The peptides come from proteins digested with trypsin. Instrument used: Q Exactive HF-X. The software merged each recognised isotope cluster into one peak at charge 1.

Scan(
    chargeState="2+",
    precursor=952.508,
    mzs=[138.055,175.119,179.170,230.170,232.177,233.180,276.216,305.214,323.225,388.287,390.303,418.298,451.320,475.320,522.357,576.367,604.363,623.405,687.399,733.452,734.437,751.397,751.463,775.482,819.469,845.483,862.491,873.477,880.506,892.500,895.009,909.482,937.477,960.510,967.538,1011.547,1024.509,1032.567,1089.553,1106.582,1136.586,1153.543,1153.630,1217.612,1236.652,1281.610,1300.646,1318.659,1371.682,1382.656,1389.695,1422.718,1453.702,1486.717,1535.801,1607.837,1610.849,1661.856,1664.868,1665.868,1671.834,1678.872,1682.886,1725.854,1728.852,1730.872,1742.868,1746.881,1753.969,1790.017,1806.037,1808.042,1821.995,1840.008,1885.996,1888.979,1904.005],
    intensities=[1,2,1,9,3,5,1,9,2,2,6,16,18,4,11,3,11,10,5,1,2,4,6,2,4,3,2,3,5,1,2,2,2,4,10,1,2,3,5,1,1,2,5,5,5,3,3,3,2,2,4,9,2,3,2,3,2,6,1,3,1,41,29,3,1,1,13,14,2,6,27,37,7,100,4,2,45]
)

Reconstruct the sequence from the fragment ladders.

At charge 2+, a precursor m/z of 952.508 gives a neutral mass of 1903.001 Da.

y ladder from the C-terminus, baseline water + proton = 19.018:
y1 451.320: +432.302 = K(+304.21)
y2 522.357: +71.037 = A
y3 623.405: +101.048 = T
y4 751.463: +128.058 = Q
y5 880.506: +129.043 = E
y6 967.538: +87.032 = S
y8 1300.646: +333.108 = tentatively M(+15.99) + W, order unknown
y? 1486.717: +186.071 = tentatively W, or A + D, or E + G, order unknown
Gap from the last y ion to MH+: 417.29 = L/I with the terminal +304.21

b series, N-terminal residue first, counted from a proton (1.007):
b1 418.298: +417.291 = L/I with the terminal +304.21
b2 475.320: +57.022 = G
b3 604.363: +129.043 = E
b4 751.397: +147.034 = M(+15.99)
b5 937.477: +186.080 = W
b6 1024.509: +87.032 = S
b7 1153.543: +129.034 = E
b8 1281.610: +128.067 = Q
b9 1382.656: +101.046 = T
b10 1453.702: +71.046 = A
Gap between the last b ion and the whole peptide (MH+, less water): 432.30 = K(+304.21)

[TMTpro]-LGEM[Oxidation]WSEQTAK[TMTpro], calculated mass 1903.001 Da, is the peptide that was matched. These steps cannot tell L from I.

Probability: 0.99
Peak assignments: 305.214 (intact tag), 390.303 (a1), 418.298 (b1), 451.320 (y1), 475.320 (b2), 522.357 (y2), 576.367 (a3), 604.363 (b3), 623.405 (y3), 687.399 (b4-CH4SO), 733.452 (y4-H2O), 734.437 (y4-NH3), 751.397 (b4), 751.463 (y4), 862.491 (y5-H2O), 873.477 (b5-CH4SO), 880.506 (y5), 909.482 (a5), 937.477 (b5), 960.510 (b6-CH4SO), 967.538 (y6), 1024.509 (b6), 1089.553 (b7-CH4SO), 1136.586 (y7-NH3), 1153.543 (b7), 1217.612 (b8-CH4SO), 1236.652 (y8-CH4SO), 1281.610 (b8), 1300.646 (y8), 1318.659 (b9-CH4SO), 1382.656 (b9), 1389.695 (b10-CH4SO), 1422.718 (y10-CH4SO), 1453.702 (b10), 1486.717 (y10), 1904.005 (p)